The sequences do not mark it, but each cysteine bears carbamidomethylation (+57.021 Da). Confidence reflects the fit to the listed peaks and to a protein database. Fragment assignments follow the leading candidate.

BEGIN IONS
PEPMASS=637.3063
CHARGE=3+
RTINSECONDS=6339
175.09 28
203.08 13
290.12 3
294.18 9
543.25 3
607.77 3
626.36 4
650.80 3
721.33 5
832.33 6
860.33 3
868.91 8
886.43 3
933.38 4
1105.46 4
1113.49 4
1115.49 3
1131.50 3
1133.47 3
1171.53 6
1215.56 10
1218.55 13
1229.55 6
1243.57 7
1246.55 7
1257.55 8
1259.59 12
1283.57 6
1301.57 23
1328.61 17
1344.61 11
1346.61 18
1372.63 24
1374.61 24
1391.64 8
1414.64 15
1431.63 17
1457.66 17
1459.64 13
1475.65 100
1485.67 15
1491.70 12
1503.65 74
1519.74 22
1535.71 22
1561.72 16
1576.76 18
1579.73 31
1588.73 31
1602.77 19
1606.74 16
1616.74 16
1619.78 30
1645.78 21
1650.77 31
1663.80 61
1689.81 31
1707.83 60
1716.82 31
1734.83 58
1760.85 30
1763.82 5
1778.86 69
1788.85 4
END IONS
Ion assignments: no ion series assigned
Match: no reliable match

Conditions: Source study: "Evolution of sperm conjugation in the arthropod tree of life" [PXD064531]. Experimental condition: organism: Cuerna striata; material: spermatostyles (pooled from several males); extract: SDS-PAGE gel slice, in-gel tryptic digest; fraction: gel slice 2. Digested with trypsin. MS instrument: Orbitrap Fusion Lumos.